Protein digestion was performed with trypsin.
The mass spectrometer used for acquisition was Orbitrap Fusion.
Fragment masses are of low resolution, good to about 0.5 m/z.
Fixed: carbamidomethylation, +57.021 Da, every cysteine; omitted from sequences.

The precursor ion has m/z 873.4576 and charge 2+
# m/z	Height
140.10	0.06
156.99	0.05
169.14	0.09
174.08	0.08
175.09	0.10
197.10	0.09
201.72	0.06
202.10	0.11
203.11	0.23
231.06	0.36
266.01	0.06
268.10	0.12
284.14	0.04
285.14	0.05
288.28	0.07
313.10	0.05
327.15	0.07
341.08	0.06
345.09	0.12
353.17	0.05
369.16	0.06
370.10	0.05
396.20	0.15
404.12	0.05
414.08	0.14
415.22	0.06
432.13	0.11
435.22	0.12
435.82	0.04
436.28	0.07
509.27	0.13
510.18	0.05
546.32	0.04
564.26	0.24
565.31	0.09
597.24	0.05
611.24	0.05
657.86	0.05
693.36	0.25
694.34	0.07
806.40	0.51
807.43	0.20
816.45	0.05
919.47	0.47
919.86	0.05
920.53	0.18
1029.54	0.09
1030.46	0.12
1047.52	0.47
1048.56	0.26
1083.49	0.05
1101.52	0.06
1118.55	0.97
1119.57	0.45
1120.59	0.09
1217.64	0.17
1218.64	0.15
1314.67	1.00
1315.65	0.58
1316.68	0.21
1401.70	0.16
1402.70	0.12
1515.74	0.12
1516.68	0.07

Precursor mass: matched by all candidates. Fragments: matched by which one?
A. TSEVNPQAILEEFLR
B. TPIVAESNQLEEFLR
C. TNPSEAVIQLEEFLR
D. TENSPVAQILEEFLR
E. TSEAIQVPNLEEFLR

Choose D, TENSPVAQILEEFLR. Matches among the b and y ions: 8 for A, 8 for B, 9 for C, 17 for D and 8 for E.

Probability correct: 99%
Assignments: 156.99 -> y1-H2O; 175.09 -> y1; 203.11 -> a2; 231.06 -> b2; 288.28 -> y2; 327.15 -> b3-H2O; 345.09 -> b3; 404.12 -> a4; 414.08 -> b4-H2O; 432.13 -> b4; 435.22 -> y3; 546.32 -> y4-H2O; 564.26 -> y4; 565.31 -> y4 iso1; 611.24 -> b6-NH3; 657.86 -> y11 2+; 693.36 -> y5; 694.34 -> y5 iso1; 806.40 -> y6; 807.43 -> y6 iso1; 919.47 -> y7; 1029.54 -> y8-H2O; 1030.46 -> y8-NH3; 1047.52 -> y8; 1048.56 -> y8 iso1; 1101.52 -> y9-NH3; 1118.55 -> y9; 1119.57 -> y9 iso1; 1217.64 -> y10; 1218.64 -> y10 iso1; 1314.67 -> y11; 1315.65 -> y11 iso1; 1401.70 -> y12; 1402.70 -> y12 iso1; 1515.74 -> y13; 1516.68 -> y13 iso1